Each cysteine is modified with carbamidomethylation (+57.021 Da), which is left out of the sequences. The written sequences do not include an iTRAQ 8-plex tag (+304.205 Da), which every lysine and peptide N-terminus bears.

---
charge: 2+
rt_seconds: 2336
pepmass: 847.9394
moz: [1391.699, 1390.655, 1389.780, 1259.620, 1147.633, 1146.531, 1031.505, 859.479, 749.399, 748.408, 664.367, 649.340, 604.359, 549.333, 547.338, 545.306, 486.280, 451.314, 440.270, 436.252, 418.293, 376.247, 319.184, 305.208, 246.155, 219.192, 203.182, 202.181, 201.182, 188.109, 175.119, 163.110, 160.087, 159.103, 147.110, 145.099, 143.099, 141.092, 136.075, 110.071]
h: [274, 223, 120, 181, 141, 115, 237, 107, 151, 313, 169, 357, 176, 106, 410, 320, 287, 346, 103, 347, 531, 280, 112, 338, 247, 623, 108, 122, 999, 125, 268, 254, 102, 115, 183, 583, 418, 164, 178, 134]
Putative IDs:
#1 MLDGTVNDAVEAR: 0.99
Theoretical neutral mass: 1693.8612 Da
Mass error: +1.8 ppm
Intensity explained: 19%
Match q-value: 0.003
Protein: Putative furin-like protease 2-like (C7M84_019173, A0A3R7LZ83)
Residues: 16-28
Taxon: Penaeus vannamei
Neutral mass: 1693.864 Da
Peaks accounted for: 175.119 y1, 246.155 y2, 545.306 y5, 1031.505 y10, 1146.531 y11, 1259.620 y12, 436.252 b1, 549.333 b2, 664.367 b3

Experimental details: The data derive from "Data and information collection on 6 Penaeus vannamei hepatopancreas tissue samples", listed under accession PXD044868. The sample under study is from Penaeus vannamei. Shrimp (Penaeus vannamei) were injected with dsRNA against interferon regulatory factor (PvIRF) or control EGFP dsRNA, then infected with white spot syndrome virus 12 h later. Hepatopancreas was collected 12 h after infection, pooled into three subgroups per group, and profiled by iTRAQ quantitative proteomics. Conditions of this sample: material: hepatopancreas; treatment: white spot syndrome virus infection; time: 12 h post infection. For digestion, trypsin was used. Data acquired on Q Exactive HF.